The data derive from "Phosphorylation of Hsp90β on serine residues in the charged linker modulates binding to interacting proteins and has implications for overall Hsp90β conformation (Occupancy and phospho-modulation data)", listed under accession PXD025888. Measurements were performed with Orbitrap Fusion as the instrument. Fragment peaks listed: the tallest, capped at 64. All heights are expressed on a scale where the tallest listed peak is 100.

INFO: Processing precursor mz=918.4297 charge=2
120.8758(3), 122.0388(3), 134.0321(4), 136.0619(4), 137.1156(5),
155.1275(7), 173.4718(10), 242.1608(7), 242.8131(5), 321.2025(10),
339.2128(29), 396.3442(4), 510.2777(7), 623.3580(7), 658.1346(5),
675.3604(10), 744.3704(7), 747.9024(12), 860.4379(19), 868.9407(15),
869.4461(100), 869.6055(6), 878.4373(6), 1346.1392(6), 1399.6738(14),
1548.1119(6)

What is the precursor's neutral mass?
The m/z less the proton mass (1.00728), all multiplied by 2, is 1834.845 Da.

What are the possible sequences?
NEER(+10.01)K(+8.01)S(+79.97)QENLGNPSK(+8.01)
How sure: firm

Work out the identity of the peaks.
155.1275 [y1]; 242.1608 [y2]; 339.2128 [y3]; 510.2777 [y5]; 623.3580 [y6]; 675.3604 [b5]; 137.1156 [y1-H2O]; 321.2025 [y3-H2O]; 747.9024 [y13-H3PO4++]; 744.3704 [b6-H3PO4]; 1399.6738 [b12-H3PO4]; 869.4461 [precursor-H3PO4++]

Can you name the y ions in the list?
y1, y2, y3, y5 and y6.

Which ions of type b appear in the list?
b5.

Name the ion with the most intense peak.
The m/z 869.4461 peak is precursor-H3PO4++, meaning the whole peptide after loss of phosphoric acid.